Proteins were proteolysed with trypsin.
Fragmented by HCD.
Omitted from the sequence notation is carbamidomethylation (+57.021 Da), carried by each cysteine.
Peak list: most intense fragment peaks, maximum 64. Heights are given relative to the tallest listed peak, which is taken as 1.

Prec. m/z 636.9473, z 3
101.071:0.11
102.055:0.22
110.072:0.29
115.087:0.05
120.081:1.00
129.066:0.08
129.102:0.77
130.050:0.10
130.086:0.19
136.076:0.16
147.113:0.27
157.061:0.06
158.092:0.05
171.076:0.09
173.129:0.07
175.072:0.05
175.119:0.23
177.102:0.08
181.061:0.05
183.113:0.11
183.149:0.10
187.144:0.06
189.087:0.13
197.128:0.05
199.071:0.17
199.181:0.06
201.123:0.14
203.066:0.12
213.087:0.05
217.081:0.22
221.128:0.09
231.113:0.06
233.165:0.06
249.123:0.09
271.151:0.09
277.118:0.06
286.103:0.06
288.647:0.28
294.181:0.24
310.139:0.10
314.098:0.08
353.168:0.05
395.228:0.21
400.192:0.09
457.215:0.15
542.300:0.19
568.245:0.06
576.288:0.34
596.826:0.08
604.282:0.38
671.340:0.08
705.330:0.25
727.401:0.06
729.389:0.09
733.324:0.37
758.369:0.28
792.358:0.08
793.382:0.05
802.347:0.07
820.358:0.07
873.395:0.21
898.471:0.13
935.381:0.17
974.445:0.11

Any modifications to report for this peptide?
No modifications to list.

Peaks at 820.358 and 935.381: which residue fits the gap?
The separation is 115.023, consistent with aspartate (D) at residue mass 115.027.

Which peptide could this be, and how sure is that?
GGREGFESDTDSEFTFK (prob. 0.99)

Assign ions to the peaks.
147.113 y1
294.181 y2
395.228 y3
542.300 y4
671.340 y5
758.369 y6
873.395 y7
974.445 y8
271.151 b3
400.192 b4
457.215 b5
604.282 b6
733.324 b7
820.358 b8
935.381 b9
129.102 y1-H2O
130.086 y1-NH3
802.347 b8-H2O
576.288 a6
705.330 a7
792.358 a8
175.072 internal SD-CO
189.087 internal ES-CO
199.071 internal ES-H2O
203.066 internal SD
217.081 internal ES
221.128 internal FT-CO
231.113 internal FT-H2O
249.123 internal FT
277.118 internal FE
102.055 imm(E)
120.081 imm(F)

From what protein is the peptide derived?
LIM domain only protein 7 (LMO7, Q8WWI1), residues 269 to 285.

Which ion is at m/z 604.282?
m/z 604.282: b6, the first 6 residues (GGREGF), charge 1+.

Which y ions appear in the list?
y1, y2, y3, y4, y5, y6, y7 and y8.